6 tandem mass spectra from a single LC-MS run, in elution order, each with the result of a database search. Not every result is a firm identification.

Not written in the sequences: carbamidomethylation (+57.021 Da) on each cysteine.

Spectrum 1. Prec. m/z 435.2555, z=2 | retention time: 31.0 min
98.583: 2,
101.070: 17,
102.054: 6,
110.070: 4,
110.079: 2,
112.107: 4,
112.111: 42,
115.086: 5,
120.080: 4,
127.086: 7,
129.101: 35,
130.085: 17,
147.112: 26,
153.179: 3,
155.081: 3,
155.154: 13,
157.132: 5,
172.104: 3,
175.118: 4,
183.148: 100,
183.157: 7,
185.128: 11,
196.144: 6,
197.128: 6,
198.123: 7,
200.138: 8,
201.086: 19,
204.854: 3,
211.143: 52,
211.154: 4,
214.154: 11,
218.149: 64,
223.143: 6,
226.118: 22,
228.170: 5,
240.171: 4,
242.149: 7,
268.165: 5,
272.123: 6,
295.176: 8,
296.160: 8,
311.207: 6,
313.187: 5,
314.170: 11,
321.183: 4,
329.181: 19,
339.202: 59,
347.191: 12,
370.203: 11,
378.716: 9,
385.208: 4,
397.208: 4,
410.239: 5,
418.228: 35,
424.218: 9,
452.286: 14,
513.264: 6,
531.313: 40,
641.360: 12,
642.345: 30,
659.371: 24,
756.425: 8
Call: unassigned

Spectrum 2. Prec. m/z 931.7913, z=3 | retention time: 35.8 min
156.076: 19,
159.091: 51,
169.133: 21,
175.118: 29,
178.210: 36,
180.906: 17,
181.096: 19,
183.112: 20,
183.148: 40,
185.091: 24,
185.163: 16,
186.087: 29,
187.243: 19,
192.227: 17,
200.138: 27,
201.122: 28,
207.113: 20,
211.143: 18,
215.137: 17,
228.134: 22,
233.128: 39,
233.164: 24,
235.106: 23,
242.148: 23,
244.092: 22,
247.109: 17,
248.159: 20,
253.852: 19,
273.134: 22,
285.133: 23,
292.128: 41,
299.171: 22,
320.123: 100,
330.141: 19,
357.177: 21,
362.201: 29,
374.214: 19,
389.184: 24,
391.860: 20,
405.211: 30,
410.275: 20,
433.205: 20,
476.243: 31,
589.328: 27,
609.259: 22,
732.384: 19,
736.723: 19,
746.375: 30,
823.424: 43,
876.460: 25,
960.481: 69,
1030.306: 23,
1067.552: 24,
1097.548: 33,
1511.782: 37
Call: GDFIYANLM[Oxidation]IQSNVIHHAYLNNTK isolated at M+1 (prob. 75%) / GDFIYAN[Deamidated]LM[Oxidation]IQSNVIHHAYLNNTK (prob. 10%)
Organism: Flavobacterium johnsoniae
Peaks accounted for, taking the likeliest candidate: 248.16 -> y2+, 292.13 -> a3+, 299.17 -> internal ANL, 320.12 -> b3+, 330.14 -> internal QSN, 362.20 -> y3+, 389.18 -> internal M[Oxidation]IQ, 405.21 -> a4+, 433.21 -> b4+, 476.24 -> y4+, 589.33 -> y5+, 823.42 -> y7+, 876.46 -> y15++, 960.48 -> y8+, 1097.55 -> y9+

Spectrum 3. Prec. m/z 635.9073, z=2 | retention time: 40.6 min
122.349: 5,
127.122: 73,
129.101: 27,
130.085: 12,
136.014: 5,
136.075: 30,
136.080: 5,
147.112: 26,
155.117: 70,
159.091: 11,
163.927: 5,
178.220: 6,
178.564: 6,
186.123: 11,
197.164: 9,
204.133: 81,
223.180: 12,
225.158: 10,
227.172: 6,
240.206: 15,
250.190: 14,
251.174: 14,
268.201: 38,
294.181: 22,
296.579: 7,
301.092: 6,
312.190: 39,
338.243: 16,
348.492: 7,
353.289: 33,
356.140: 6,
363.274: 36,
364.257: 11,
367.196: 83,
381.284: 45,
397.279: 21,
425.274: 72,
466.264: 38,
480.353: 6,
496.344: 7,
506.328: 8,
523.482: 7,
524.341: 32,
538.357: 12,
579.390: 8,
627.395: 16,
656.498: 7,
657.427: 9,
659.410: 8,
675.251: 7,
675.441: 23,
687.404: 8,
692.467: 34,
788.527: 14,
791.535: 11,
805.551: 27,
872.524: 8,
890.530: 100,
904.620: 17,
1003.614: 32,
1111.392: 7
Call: [Delta:H(2)C(2)]-KLIPTLLVYGK (prob. 85%)
PTMs: an acetaldehyde adduct on the N-terminus
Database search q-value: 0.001
Organism: Flavobacterium johnsoniae
Residues whose order the peaks leave open: P4-T5
Peaks accounted for: 127.12 -> a1+, 129.10 -> y1-H2O+, 130.09 -> y1-NH3+, 136.08 -> imm Y, 147.11 -> y1+, 155.12 -> b1+, 186.12 -> y2-H2O+, 204.13 -> y2+, 227.17 -> internal LI, 240.21 -> a2+, 250.19 -> b2-H2O+, 251.17 -> b2-NH3+, 268.20 -> b2+, 294.18 -> internal IPT-H2O, 312.19 -> internal IPT, 353.29 -> a3+, 363.27 -> b3-H2O+, 364.26 -> b3-NH3+, 367.20 -> y3+, 381.28 -> b3+, 425.27 -> internal LIPT, 466.26 -> y4+, 524.34 -> internal PTLLV, 579.39 -> b5+, 627.40 -> prec-NH3++, 675.44 -> b6-NH3+, 687.40 -> internal PTLLVY, 692.47 -> b6+, 788.53 -> b7-NH3+, 805.55 -> b7+, 872.52 -> y8-H2O+, 890.53 -> y8+, 904.62 -> b8+, 1003.61 -> y9+

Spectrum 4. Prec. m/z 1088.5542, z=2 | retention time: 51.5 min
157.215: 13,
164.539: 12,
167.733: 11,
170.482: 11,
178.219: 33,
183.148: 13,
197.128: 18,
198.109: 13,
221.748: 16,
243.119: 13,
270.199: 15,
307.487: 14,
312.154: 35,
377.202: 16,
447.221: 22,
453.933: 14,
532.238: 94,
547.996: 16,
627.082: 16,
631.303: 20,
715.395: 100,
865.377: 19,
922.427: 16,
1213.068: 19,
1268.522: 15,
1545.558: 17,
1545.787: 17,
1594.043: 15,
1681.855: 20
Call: [Delta:H(2)C(2)]-VADYGVVGDAFEIVPQLTEK (prob. 40%)
Peaks accounted for: 197.13 -> b2+, 312.15 -> b3+, 377.20 -> y3+, 532.24 -> b5+, 631.30 -> b6+, 715.40 -> y6+

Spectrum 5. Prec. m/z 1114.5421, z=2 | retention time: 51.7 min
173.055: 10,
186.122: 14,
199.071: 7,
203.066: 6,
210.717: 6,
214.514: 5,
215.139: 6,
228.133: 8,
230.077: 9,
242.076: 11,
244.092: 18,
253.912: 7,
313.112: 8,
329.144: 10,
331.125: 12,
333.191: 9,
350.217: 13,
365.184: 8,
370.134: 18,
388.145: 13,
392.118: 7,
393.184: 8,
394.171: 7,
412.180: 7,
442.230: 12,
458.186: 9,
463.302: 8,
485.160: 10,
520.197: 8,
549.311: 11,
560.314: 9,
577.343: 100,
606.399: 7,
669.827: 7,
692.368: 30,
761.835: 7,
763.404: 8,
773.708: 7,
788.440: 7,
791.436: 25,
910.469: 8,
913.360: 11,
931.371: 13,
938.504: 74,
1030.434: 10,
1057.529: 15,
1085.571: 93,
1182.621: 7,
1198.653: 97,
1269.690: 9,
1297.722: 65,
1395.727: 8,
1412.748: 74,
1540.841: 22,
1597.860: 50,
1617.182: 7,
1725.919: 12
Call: DGAGSDQGKDVLFFVDNIFR[Dimethyl] (prob. 90%)
PTMs: dimethylation on R20
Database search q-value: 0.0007
Organism: Flavobacterium johnsoniae
Residues whose order the peaks leave open: D1-G2, G4-S5, F19-R20
Peaks accounted for: 173.06 -> b2+, 186.12 -> y1-NH3+, 203.07 -> internal SD, 228.13 -> internal NI, 230.08 -> internal DN, 244.09 -> b3+, 313.11 -> internal SDQ-H2O, 329.14 -> internal VDN, 331.13 -> internal SDQ, 333.19 -> y2-NH3+, 350.22 -> y2+, 370.13 -> b5-H2O+, 388.15 -> b5+, 442.23 -> internal VDNI, 463.30 -> y3+, 485.16 -> b6-H2O+, 560.31 -> y4-NH3+, 577.34 -> y4+, 692.37 -> y5+, 791.44 -> y6+, 913.36 -> b10-H2O+, 931.37 -> b10+, 938.50 -> y7+, 1030.43 -> b11+, 1085.57 -> y8+, 1198.65 -> y9+, 1297.72 -> y10+, 1395.73 -> y11-NH3+, 1412.75 -> y11+, 1540.84 -> y12+, 1597.86 -> y13+, 1725.92 -> y14+

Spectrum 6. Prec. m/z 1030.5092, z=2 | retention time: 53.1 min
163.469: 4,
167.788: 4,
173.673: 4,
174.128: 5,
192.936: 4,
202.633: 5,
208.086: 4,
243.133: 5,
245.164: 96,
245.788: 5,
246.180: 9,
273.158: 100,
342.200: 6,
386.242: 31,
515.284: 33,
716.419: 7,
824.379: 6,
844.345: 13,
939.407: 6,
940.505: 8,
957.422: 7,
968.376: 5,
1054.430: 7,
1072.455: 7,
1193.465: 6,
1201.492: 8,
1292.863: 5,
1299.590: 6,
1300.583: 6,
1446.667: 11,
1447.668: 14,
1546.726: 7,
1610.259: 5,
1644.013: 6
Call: [Delta:H(2)C(2)]-VFIEVFDDESHLLEDVK (prob. 85%)
PTMs: an acetaldehyde adduct on the N-terminus
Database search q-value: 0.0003
Organism: Flavobacterium johnsoniae
Residues whose order the peaks leave open: V1-F2, D7-E9, S10-H11, L12-D15, V16-K17
Peaks accounted for: 243.13 -> internal IE, 245.16 -> a2+, 246.18 -> y2+, 273.16 -> b2+, 342.20 -> internal IEV, 386.24 -> b3+, 515.28 -> b4+, 716.42 -> y6+, 940.51 -> y8+, 1299.59 -> y11+, 1300.58 -> y11+ isotope, 1446.67 -> y12+, 1447.67 -> y12+ isotope

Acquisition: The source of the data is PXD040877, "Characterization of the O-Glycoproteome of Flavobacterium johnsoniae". The sample derives from Flavobacterium johnsoniae UW101. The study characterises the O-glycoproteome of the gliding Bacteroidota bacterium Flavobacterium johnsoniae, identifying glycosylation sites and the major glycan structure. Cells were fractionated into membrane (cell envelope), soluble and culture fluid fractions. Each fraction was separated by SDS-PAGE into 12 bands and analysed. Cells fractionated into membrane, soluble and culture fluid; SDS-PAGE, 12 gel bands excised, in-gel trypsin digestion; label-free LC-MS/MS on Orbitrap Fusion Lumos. Sample details: strain: UW101; material: soluble fraction; extract: SDS-PAGE gel bands, trypsin digest. The proteins were cleaved with trypsin. Analysis was carried out on Orbitrap Fusion Lumos.